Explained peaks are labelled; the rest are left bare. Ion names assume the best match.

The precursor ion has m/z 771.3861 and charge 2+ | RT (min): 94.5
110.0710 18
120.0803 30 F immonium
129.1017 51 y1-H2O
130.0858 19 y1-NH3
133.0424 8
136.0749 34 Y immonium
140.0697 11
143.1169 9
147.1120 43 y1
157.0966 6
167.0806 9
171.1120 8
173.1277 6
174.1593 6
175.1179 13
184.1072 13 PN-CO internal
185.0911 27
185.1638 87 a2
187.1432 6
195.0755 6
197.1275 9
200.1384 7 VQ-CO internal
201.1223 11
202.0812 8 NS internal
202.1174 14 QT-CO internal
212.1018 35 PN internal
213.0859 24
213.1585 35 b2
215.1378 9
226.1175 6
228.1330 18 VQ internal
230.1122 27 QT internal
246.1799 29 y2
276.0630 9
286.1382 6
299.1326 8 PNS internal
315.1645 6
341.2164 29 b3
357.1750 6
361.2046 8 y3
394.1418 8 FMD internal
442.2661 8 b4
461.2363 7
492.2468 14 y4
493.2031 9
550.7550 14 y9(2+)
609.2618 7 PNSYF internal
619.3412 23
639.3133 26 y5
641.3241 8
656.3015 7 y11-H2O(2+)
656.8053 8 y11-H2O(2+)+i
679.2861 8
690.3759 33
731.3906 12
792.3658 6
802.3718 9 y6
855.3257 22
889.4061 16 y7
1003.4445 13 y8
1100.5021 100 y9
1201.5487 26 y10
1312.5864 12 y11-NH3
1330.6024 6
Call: LVQTPNSYFMDVK, 99%
Formula: C70H108N16O21S | Monoisotopic mass: 1540.7596 Da | Mass error: -1.2 ppm | Cleavages seen: 11 of 12 | Taxon: Sparus aurata

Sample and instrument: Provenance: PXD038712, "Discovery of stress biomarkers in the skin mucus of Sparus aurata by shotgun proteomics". Material from Sparus aurata was analysed. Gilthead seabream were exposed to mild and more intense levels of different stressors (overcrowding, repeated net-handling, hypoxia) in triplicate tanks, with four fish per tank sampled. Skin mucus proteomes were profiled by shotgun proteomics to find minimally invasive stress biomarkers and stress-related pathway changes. Protease for the digest: trypsin. The measurements were made on Q Exactive.